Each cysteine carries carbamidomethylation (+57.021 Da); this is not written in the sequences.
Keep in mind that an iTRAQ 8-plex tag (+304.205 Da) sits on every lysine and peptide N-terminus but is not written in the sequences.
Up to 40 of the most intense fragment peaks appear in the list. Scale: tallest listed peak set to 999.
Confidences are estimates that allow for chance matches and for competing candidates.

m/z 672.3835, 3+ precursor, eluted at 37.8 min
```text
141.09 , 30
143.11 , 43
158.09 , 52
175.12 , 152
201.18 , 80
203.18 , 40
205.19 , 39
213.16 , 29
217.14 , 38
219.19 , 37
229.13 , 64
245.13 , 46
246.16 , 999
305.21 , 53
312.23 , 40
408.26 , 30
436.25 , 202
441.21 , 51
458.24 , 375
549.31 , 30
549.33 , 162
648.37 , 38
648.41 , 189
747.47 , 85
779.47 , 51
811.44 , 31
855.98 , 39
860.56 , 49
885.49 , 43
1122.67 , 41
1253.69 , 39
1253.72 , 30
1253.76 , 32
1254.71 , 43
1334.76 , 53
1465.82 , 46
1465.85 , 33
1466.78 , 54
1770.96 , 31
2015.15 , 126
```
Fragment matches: 158.09 (y1-17); 175.12 (y1); 213.16 (int. LV); 229.13 (y2-17); 246.16 (y2); 305.21 (cleaved tag); 312.23 (int. LVV); 408.26 (a1); 436.25 (b1); 441.21 (y4-17); 458.24 (y4); 549.33 (b2); 648.41 (b3); 747.47 (b4); 779.47 (b11^2+); 860.56 (b5); 885.49 (b13^2+); 1466.78 (y13); 2015.15 (parent)
Proposed sequence: MLVVLLQANRDPDAR, probability 99%
Modified residues: only the fixed ones; Formula: C80[13C]7H151N26[15N]O25S; Calculated mass: 2014.1300 Da; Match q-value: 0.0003; Protein match: Annexin (ANXA5, A0ABI7XV86); Residues: 154-168; Organism: Felis catus; Measured neutral mass: 2014.129 Da; Order not fixed by the main ion series: L6-D11, P12-D13

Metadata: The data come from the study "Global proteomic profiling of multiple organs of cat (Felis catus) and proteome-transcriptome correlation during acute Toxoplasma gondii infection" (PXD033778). The sample was sourced from Felis catus. For digestion, trypsin was used. Acquired on TripleTOF 5600.